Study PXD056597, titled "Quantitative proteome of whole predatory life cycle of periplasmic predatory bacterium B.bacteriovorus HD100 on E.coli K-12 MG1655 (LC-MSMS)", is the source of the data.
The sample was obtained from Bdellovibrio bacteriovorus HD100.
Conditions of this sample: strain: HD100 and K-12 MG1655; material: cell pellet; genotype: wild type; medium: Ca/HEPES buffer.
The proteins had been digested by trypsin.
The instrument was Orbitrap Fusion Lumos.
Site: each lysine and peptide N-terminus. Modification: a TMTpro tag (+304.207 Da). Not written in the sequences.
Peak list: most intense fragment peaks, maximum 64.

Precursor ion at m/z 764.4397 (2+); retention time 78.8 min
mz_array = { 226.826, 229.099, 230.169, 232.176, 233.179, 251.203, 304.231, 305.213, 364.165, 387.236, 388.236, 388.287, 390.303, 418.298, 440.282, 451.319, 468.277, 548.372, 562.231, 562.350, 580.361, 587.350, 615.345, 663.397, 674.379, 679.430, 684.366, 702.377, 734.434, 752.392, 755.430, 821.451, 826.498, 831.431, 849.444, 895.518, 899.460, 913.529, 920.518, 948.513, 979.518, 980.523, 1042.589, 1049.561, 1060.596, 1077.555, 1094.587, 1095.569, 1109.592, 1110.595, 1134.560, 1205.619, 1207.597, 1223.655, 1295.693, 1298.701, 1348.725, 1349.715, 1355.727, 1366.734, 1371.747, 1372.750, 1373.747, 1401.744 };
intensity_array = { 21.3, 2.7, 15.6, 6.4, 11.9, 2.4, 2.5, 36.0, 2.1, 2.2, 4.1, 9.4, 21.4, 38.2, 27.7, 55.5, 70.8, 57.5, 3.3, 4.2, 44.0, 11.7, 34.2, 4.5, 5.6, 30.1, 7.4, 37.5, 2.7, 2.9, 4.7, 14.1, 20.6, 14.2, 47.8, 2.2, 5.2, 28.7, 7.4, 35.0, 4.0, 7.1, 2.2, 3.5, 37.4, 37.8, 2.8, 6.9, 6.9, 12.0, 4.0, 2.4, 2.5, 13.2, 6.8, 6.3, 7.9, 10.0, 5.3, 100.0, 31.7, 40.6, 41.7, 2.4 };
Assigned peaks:
- 451.319: y1
- 580.361: y2
- 679.430: y3
- 826.498: y4
- 913.529: y5
- 1060.596: y6
- 468.277: b1
- 615.345: b2
- 702.377: b3
- 849.444: b4
- 948.513: b5
- 1077.555: b6
- 562.350: y2-H2O
- 895.518: y5-H2O
- 1042.589: y6-H2O
- 684.366: b3-H2O
- 831.431: b4-H2O
- 440.282: a1
- 587.350: a2
- 674.379: a3
- 821.451: a4
- 920.518: a5
- 1049.561: a6
- 755.430: parent-H2O²⁺
- 305.213: cleaved tag
ID: YFSFVEK, confident, 99%
Modified residues: only the fixed ones
Elemental formula: C62[13C]14H112N10[15N]4O18
Monoisotopic mass: 1526.8630 Da
Error: +1.2 ppm
Bond coverage: 6 of 6
Taxon: Bdellovibrio bacteriovorus
Looks chimeric with: IPMFADPK (2+), giving y2 548.372, y3 663.397, y4 734.434, b6 979.518, y7 1109.592